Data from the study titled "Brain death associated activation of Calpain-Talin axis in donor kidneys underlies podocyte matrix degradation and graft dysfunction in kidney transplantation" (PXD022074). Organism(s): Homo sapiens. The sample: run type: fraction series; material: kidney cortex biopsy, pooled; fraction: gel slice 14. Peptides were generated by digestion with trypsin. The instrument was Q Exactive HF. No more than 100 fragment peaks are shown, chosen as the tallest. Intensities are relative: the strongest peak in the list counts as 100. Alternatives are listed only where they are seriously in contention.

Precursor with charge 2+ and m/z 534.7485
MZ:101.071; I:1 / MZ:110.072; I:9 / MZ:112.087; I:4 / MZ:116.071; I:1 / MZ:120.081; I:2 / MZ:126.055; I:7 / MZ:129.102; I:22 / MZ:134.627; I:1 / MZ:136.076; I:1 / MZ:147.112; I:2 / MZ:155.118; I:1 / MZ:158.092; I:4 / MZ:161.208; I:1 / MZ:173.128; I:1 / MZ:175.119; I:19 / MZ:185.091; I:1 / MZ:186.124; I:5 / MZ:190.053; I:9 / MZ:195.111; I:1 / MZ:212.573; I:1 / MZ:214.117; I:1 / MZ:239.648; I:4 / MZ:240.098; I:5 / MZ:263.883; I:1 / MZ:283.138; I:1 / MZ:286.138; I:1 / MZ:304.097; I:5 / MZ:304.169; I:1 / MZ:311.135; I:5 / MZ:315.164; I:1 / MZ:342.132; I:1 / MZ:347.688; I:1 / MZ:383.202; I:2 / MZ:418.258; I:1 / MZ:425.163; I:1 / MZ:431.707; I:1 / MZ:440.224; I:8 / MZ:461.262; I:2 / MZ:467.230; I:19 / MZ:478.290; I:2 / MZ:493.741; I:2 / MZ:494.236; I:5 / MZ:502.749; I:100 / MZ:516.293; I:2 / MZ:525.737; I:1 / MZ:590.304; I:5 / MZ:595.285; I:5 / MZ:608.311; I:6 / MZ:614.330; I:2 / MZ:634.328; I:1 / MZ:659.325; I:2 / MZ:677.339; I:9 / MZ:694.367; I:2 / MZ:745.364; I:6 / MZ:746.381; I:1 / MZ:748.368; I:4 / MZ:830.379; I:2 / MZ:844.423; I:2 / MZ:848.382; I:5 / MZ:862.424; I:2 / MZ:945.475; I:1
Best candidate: [+42.0106]-M[+15.9949]NASEFRR [0.99]
Chemical formula: C43H69N15O15S; Calculated monoisotopic mass: 1067.4818 Da; Precursor mass error: +0.6 ppm; Share of listed intensity explained: 60%; Backbone bonds with an ion: 6 of 7; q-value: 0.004; Protein: Aromatic-L-amino-acid decarboxylase (DDC, P20711); Precursor neutral mass: 1067.482 Da; Stretches of unproven order: F6-R7
Peak labels:
- 502.749: precursor-64^2+
- 175.119: y1
- 677.339: y5-17
- 190.053: b1
- 440.224: y7^2+
- 304.097: b2
- 311.135: b3-64
- 240.098: b2-64
- 590.304: y4-17
- 158.092: y1-17
- 748.368: y6-17
- 112.087: imm(R-17)
- 383.202: y6^2+
- 461.262: y3-17
- 830.379: b7-64
- 478.290: y3
- 694.367: y5
- 120.081: imm(F)
- 862.424: y7-17
- 525.737: precursor-18^2+
- 304.169: y4^2+
- 347.688: y5^2+
- 431.707: y7-17^2+